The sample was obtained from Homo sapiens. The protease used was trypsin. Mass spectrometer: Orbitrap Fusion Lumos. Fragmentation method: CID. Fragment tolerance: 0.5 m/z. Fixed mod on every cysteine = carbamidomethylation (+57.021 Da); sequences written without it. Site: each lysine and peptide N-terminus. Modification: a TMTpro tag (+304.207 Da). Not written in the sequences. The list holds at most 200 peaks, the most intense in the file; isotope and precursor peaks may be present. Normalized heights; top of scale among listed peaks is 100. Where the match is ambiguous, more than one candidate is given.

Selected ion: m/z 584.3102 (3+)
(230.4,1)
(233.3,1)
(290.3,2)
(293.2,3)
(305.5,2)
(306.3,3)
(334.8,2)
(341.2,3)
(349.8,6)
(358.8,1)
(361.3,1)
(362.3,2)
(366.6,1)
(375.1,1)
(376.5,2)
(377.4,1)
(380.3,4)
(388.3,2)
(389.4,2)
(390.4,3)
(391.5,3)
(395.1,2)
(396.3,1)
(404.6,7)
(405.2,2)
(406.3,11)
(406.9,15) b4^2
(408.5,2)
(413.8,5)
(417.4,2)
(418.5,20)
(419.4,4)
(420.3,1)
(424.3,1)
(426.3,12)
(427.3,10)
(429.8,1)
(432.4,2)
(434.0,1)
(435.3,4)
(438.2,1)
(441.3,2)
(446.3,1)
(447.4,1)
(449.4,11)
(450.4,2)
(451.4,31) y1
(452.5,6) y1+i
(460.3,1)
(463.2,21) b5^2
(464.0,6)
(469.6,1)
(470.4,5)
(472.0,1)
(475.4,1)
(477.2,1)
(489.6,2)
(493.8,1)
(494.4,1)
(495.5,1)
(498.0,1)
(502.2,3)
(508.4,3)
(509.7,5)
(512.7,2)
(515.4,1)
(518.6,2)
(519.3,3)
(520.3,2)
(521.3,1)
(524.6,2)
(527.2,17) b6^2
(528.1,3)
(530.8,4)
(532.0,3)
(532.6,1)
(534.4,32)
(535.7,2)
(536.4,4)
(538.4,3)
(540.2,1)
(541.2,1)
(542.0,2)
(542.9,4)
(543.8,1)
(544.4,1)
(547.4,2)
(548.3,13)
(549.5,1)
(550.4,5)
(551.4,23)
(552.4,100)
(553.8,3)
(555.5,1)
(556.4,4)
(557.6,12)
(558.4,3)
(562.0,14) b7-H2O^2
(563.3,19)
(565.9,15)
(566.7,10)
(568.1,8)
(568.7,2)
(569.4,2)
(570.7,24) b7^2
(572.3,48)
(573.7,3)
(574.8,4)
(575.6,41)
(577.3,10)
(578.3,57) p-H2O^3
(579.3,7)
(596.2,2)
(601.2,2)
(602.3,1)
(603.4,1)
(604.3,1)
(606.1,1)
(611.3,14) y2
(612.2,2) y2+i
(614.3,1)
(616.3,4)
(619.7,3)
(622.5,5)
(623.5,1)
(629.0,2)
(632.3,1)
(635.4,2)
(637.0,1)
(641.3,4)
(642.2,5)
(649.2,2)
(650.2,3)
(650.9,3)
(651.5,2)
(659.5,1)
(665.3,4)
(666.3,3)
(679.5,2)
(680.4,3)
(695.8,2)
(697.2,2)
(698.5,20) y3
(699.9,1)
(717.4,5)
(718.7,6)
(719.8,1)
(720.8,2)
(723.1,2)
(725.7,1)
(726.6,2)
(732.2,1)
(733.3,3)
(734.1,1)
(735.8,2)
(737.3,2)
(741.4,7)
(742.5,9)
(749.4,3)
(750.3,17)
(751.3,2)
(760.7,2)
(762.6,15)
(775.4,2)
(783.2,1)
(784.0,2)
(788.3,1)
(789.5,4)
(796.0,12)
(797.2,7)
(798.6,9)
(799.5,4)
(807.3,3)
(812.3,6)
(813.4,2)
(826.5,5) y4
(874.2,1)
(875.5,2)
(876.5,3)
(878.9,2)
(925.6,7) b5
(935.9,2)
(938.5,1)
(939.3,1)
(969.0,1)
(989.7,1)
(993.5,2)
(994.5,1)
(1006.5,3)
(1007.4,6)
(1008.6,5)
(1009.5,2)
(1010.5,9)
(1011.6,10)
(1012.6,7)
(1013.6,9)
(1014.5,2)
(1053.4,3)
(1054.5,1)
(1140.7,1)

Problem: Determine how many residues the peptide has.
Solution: Number of residues: 9.

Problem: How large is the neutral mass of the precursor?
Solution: By the relation M = (m/z − 1.00728) × 3, M is 1749.909 Da.

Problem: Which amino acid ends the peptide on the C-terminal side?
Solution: That is lysine (K).

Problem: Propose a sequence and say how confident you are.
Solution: NVM(ox)M(ox)IQSCK
P(correct): 0.98

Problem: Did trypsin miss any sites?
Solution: No missed cleavages.